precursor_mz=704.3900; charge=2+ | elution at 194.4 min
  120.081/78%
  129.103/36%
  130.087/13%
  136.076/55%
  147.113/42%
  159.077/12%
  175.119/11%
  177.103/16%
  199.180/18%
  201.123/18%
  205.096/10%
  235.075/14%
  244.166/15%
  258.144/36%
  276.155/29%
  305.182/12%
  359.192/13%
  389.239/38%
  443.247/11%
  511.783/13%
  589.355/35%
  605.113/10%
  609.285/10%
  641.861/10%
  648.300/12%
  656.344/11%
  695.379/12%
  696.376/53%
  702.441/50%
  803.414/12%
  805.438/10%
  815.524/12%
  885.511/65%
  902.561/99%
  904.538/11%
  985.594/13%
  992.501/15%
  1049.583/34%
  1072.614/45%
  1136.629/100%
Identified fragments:
147.113  y1
276.155  y2
389.239  y3
589.355  y5
702.441  y6
815.524  y7
902.561  y8
1049.583  y9
1136.629  y10
159.077  b2
359.192  b4
129.103  y1-H2O
130.087  y1-NH3
258.144  y2-H2O
985.594  y9-CH4SO
244.166  a3
695.379  precursor-H2O++
201.123  internal-IS
235.075  internal-SM[Oxidation]
443.247  internal-TVIE
Best match: TGISM[Oxidation]SLLTVIEK (confident)
Mods: oxidation on M5; Molecular formula: C61H110N14O21S; Theoretical neutral mass: 1406.7691 Da; Protein: Zinc finger protein 507 (ZNF507, Q8TCN5); Position in protein: 581-593; Observed mass: 1406.765 Da; Residues the ladder does not order: T1-G2, T9-V10

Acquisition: The sample was taken from Homo sapiens. Sample details: run type: fraction series; strain: HEK293; material: cells; dose: 250 µg peptide; fraction: 03. Proteins were digested with trypsin. The experiment used HCD for fragmentation.